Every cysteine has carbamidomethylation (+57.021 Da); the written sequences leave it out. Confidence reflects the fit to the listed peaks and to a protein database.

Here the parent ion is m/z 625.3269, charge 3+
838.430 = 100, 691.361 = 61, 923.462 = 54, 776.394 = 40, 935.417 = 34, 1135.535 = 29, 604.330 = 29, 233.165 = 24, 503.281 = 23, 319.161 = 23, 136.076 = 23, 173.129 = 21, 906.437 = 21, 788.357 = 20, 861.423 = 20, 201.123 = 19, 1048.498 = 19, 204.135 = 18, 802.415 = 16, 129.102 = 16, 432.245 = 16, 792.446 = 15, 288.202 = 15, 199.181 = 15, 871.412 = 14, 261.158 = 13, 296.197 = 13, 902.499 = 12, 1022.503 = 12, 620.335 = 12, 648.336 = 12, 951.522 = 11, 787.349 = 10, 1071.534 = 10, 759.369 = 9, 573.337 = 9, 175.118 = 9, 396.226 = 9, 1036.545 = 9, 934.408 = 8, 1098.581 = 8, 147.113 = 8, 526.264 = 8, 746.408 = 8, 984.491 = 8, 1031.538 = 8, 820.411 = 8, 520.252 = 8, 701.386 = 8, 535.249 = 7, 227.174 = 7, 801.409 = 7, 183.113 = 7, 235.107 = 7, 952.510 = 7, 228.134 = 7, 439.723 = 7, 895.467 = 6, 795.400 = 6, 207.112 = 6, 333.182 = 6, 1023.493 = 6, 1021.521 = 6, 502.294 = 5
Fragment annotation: [(147.113, "y1 +K"), (204.135, "y2 +G"), (319.161, "y3 +D"), (432.245, "y4 +L"), (503.281, "y5 +A"), (604.330, "y6 +T"), (691.361, "y7 +S"), (838.430, "y8 +F"), (951.522, "y9 +I"), (1098.581, "y10 +F"), (535.249, "b4"), (648.336, "b5 +I"), (776.394, "b6 +Q"), (923.462, "b7 +F"), (1036.545, "b8 +I"), (129.102, "y1-H2O"), (759.369, "b6-NH3"), (906.437, "b7-NH3"), (620.335, "a5"), (895.467, "a7"), (207.112, "internal FS-CO"), (228.134, "internal NI"), (233.165, "internal FI-CO"), (235.107, "internal FS"), (261.158, "internal FI"), (136.076, "Imm-Y")]
Proposed sequence: YKENIQFIFSTALDGK
Assignment confidence: more likely than not
Also possible: YKENIQFIFSTAIDGK, less likely
These differ only by I and L, which have the same mass.
Neutral mass: 1872.959 Da

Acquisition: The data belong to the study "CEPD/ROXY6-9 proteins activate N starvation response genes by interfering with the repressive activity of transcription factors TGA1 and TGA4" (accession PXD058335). Biological source: Arabidopsis thaliana. Experimental condition: strain: Col-0; material: root; treatment: biotin 150 µM, 1 h; extract: streptavidin pull-down of biotinylated proteins. Enzyme used for proteolysis: trypsin. Source instrument: Q Exactive HF. These are deconvoluted peaks, so an ion of higher charge, the precursor included, can appear at its 1+ m/z.